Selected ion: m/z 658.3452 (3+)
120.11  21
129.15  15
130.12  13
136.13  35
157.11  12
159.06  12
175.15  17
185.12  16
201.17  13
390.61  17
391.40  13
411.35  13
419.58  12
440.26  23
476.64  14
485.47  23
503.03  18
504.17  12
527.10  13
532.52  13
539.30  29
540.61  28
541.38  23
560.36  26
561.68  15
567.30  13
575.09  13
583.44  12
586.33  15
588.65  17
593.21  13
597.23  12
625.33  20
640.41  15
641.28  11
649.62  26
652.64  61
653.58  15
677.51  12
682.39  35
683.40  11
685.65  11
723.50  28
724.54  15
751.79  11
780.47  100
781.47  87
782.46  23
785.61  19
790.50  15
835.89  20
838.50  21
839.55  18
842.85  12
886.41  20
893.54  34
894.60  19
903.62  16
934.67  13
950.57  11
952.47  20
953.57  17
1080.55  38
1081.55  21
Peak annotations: y1 (175.15); y3 (440.26); y4 (539.30); y6 (723.50); y7 (780.47); y8 (893.54); b1 (185.12); b5 (625.33); b6 (682.39); b8 (838.50); b9 (952.47); b10 (1080.55); b16++ (835.89); a1 or y1-H2O (157.11); parent-H2O+++ (652.64); b6 M+1 (683.40); y6 M+1 (724.54); y8 M+1 (894.60); b10 M+1 (1081.55)
Sequence: (+27.99)-RPLDDGVGNQLGALVHQR (0.75); something unlisted (0.25)
Precursor neutral mass: 1972.014 Da

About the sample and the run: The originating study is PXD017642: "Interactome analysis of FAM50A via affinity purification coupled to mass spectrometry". The sample under study is from Homo sapiens. Recorded for this sample: strain: HEK-293T/17; material: cells, whole-cell extract; extract: streptavidin affinity purification, on-bead tryptic digest. Proteins were digested with trypsin. Peptides were fragmented with HCD and the spectra were recorded on Orbitrap Fusion. Expect fragment mass errors of up to 0.5 m/z.